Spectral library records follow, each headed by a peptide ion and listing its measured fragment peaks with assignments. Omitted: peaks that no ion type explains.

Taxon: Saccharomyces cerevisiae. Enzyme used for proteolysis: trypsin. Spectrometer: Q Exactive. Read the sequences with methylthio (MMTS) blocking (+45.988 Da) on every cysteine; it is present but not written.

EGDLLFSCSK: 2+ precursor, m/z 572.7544
-----
84.045[118] <imm. E-H2O>
84.081[96] <imm. K-NH3>
86.097[999] <imm. L/I>
88.040[46] <imm. D>
102.055[108] <a1>
120.081[183] <imm. F>
129.102[160] <y1-H2O>
130.086[68] <y1-NH3>
147.113[97] <y1>
159.076[34] <a2>
169.061[53] <b2-H2O>
201.123[202] <DL-CO internal>
216.134[35] <y2-H2O>
229.118[49] <DL internal>
234.144[111] <y2>
284.086[101] <b3-H2O>
302.098[67] <b3>
383.139[94] <y3>
397.170[131] <b4-H2O>
470.172[211] <y4>
599.228[18] <y5-H2O>
617.241[354] <y5>
730.322[163] <y6>
843.414[35] <y7>
-----
ID confidence: 99%

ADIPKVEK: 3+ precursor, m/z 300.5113
-----
70.066[317] <imm. P>
72.081[238] <imm. V>
84.081[223] <imm. K-NH3>
86.097[999] <imm. L/I>
88.040[55] <imm. D>
129.102[328] <y1-H2O>
130.086[86] <y1-NH3>
147.112[181] <y1>
159.076[71] <a2>
183.149[29] <IP-CO internal>
187.071[47] <b2>
201.123[859] <DI-CO internal>
211.145[23] <IP internal>
226.155[163] <PK internal>
229.118[75] <DI internal>
258.145[62] <y2-H2O>
276.155[55] <y2>
291.683[22] <y5-H2O²⁺>
325.223[106] <PKV internal>
375.224[167] <y3>
454.265[93] <DIPK internal>
503.317[91] <y4>
582.360[58] <y5-H2O>
600.370[467] <y5>
-----
ID confidence: 99%